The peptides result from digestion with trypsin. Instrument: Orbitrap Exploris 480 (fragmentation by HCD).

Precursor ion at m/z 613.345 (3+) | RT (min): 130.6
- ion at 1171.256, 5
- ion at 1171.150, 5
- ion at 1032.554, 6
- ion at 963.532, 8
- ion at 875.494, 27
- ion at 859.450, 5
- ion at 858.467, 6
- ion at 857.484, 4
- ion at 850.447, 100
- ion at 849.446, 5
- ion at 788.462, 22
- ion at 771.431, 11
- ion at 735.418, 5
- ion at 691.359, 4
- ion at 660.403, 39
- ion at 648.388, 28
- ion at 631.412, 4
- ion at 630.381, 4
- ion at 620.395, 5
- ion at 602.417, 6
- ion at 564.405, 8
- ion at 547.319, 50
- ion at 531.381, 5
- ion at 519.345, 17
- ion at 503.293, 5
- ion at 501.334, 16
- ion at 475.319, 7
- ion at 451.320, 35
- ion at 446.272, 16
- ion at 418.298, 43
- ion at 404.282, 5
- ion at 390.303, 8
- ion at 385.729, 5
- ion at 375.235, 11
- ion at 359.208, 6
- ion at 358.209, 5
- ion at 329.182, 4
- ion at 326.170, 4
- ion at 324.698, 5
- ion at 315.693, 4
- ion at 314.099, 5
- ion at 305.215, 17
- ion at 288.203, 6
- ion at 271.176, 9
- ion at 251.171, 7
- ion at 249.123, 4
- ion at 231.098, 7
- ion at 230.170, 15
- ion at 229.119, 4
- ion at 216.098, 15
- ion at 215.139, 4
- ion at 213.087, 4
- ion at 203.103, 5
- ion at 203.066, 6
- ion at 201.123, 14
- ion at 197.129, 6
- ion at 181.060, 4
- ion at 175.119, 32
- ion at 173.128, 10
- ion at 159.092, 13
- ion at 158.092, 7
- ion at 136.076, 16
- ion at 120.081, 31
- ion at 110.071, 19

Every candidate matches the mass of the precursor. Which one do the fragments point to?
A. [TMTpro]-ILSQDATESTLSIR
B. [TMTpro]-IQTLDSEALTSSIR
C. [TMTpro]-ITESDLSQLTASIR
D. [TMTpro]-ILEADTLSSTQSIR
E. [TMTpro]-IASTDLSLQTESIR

Option C.

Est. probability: 99%
Interpreted peaks: 158.092 -> y1-NH3, 173.128 -> LS-CO internal, 175.119 -> y1, 197.129 -> LT-H2O internal, 201.123 -> LS internal, 203.066 -> SD internal, 203.103 -> TE-CO internal, 213.087 -> TE-H2O internal, 215.139 -> LT internal, 216.098 -> SQ internal, 229.119 -> DL internal, 231.098 -> TE internal, 271.176 -> y2-NH3, 288.203 -> y2, 305.215 -> intact tag, 329.182 -> LSQ internal, 358.209 -> y3-NH3, 375.235 -> y3, 385.729 -> y7-H2O 2+, 390.303 -> a1, 418.298 -> b1, 446.272 -> y4, 501.334 -> b2-H2O, 519.345 -> b2, 547.319 -> y5, 620.395 -> a3, 630.381 -> b3-H2O, 648.388 -> b3, 660.403 -> y6, 735.418 -> b4, 771.431 -> y7-NH3, 788.462 -> y7, 850.447 -> b5, 857.484 -> y8-H2O, 858.467 -> y8-NH3, 875.494 -> y8, 963.532 -> b6, 1032.554 -> b7-H2O